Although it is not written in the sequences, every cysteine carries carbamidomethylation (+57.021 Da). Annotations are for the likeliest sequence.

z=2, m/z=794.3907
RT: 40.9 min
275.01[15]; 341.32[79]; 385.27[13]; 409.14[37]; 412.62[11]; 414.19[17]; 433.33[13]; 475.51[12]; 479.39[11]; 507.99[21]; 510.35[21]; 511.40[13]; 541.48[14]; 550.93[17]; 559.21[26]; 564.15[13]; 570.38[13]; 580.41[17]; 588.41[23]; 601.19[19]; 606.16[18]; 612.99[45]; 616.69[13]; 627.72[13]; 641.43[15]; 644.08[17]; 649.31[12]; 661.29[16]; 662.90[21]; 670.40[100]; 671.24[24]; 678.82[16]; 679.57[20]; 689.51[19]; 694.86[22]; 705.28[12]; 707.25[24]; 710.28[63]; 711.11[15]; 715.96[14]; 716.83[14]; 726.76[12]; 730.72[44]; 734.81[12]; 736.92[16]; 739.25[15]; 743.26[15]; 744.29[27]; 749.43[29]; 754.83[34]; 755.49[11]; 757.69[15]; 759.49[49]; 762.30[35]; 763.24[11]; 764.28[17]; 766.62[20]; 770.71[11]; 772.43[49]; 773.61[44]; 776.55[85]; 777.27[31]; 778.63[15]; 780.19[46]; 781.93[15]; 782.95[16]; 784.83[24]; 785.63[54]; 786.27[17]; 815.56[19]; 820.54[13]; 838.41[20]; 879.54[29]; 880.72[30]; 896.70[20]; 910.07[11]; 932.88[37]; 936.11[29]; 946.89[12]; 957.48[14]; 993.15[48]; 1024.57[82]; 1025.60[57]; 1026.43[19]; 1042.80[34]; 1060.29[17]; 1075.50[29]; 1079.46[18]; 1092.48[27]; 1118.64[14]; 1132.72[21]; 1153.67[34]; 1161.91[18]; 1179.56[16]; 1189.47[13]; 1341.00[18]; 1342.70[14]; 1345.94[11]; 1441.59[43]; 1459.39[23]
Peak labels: y12^2+ at 670.40 | y9 at 1024.57 | y6 at 710.28 | y9 M+1 at 1025.60 | p-H2O^2+ at 785.63 | y11^2+ at 612.99 | b13 at 1441.59 | y3 at 409.14 | y10 at 1153.67 | y4 at 510.35 | y7 at 838.41 | b11 at 1179.56 | y6 M+1 at 711.11 | b5 at 564.15
Sequence: FTDAEGEKSLTFDK
Match probability: 99%
Modified residues: none
Monoisotopic mass: 1586.7464 Da
Intensity explained: 24%
Cleavages seen: 9 of 13
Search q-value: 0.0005
Observed mass: 1586.767 Da

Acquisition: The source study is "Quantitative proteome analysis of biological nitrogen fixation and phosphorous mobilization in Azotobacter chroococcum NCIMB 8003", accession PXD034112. Protease used: trypsin. Instrument = Orbitrap Fusion; fragmentation = CID. Fragment m/z values are accurate only to about 0.5.